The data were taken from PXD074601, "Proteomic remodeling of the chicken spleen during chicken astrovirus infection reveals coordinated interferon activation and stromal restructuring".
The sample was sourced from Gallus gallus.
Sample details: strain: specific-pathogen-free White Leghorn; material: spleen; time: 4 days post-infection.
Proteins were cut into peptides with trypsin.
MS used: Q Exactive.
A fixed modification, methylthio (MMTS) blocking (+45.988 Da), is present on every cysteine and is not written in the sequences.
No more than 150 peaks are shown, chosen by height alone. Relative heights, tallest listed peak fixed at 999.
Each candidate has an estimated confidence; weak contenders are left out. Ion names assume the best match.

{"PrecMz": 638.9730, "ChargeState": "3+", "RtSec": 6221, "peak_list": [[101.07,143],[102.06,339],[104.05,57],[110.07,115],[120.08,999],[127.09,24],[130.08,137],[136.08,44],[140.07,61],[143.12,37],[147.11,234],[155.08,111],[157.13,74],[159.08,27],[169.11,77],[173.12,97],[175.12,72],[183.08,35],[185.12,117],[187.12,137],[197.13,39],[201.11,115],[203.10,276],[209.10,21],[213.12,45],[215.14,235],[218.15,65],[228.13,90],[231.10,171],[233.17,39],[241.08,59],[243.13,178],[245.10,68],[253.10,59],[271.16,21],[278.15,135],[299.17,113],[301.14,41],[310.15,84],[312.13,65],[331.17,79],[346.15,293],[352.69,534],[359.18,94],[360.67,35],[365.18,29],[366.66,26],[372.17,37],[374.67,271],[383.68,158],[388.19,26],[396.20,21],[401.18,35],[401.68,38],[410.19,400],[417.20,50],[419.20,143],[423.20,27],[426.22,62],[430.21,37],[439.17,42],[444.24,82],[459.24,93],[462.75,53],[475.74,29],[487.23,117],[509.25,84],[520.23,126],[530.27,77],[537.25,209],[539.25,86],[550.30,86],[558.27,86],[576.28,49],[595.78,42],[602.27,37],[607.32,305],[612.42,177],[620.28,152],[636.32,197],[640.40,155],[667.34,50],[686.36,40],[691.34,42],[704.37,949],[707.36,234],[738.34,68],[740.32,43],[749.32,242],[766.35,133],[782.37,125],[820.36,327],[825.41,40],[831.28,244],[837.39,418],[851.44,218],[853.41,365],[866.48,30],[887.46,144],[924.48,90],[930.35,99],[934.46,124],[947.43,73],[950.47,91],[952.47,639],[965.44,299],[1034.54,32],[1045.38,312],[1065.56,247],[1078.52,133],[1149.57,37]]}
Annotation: 147.11 is y1; 278.15 is y2; 537.25 is y4; 636.32 is y5; 707.36 is y6; 965.44 is y8; 1078.52 is y9; 1149.57 is y10; 509.25 is b5; 766.35 is b7; 383.68 is b7^2; 837.39 is b8; 419.20 is b8^2; 950.47 is b9; 475.74 is b9^2; 520.23 is y4-NH3; 947.43 is y8-H2O; 183.08 is b2-NH3; 620.28 is b6-NH3; 310.15 is b6-H2O^2; 749.32 is b7-NH3; 374.67 is b7-H2O^2; 820.36 is b8-NH3; 410.19 is b8-H2O^2; 595.78 is b11-H2O^2; 101.07 is a1; 299.17 is internal-AVQ; 372.17 is internal-LEE; 430.21 is internal-AVQM; 102.06 is immonium E; 104.05 is immonium M; 110.07 is immonium H
Best hit: QAAHTQEALEEAVQMMK
Certainty: 99%
Modified residues: none
Chemical formula: C79H131N23O28S2
Monoisotopic mass: 1913.8975 Da
Precursor error: -0.2 ppm
Intensity explained: 33%
Bonds covered: 9 of 16
Species: Gallus gallus
Order taken from the database: Q1-T5, Q6-E7, Q14-M15